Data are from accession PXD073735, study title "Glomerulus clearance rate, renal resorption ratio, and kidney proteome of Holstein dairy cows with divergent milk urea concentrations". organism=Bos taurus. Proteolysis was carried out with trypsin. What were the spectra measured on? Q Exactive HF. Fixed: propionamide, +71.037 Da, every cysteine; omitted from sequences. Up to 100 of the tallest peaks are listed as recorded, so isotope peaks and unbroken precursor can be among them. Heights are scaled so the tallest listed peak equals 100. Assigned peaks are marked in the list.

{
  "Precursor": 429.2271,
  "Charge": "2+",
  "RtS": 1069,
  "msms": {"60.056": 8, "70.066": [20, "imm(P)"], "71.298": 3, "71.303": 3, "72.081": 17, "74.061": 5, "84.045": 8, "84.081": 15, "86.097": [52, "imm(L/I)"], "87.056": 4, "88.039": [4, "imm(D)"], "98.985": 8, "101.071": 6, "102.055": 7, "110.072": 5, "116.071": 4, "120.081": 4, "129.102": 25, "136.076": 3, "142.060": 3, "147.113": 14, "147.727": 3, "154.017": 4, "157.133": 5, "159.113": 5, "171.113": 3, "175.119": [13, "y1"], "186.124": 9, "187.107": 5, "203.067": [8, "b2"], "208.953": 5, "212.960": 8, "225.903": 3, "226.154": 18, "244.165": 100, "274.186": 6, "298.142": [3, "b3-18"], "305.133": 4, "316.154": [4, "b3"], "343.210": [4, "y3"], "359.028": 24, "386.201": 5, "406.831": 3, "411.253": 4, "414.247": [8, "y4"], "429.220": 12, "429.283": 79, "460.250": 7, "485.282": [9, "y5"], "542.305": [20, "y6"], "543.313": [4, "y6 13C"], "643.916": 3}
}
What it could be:
- SDLGAAPAR - 0.99
Modified residues: none
Backbone bonds with an ion: 6 of 8
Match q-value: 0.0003
Source protein: Formiminotransferase cyclodeaminase N-terminal like (FTCDNL1, E1BL83)
Position in protein: 170-178
Neutral mass: 856.440 Da
Order not shown by the fragments: S1-D2, P7-A8